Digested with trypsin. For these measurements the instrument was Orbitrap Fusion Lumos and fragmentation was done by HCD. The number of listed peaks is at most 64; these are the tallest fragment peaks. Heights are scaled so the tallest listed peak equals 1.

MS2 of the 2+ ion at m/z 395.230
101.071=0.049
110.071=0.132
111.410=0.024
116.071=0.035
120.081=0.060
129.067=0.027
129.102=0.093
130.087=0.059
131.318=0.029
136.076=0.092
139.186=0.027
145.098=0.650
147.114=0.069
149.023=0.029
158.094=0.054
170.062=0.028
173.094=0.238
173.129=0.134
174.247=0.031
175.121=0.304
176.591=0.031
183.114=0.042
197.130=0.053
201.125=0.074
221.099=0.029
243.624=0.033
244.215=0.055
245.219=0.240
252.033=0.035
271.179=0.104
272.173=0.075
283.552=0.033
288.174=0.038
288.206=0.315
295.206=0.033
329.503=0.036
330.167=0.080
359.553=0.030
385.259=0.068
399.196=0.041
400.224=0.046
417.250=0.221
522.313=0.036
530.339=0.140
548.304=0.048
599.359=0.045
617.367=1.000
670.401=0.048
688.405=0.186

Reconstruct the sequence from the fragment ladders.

The precursor, m/z 395.230 with charge state 2+, has neutral mass 788.445 Da.

y series, reading in from the C-terminus, initial value water plus a proton (19.018):
y1 175.121: +156.103 = R
y2 288.206: +113.085 = L/I
y3 417.250: +129.044 = E
y4 530.339: +113.089 = L/I
y5 617.367: +87.028 = S
y6 688.405: +71.038 = A
Beyond the last y ion, up to the whole peptide (MH+): 101.05 = T

Match = TASIELR, mass (calc.) = 788.439 Da. Telling L from I takes more than these masses.

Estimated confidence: 0.98
Matched peaks: 175.121 is y1; 288.206 is y2; 417.250 is y3; 530.339 is y4; 617.367 is y5; 688.405 is y6; 173.094 is b2; 158.094 is y1-17; 271.179 is y2-17; 400.224 is y3-17; 599.359 is y5-18; 670.401 is y6-18; 145.098 is a2; 173.129 is SI-28 internal; 183.114 is SI-18 internal; 201.125 is SI internal; 330.167 is SIE internal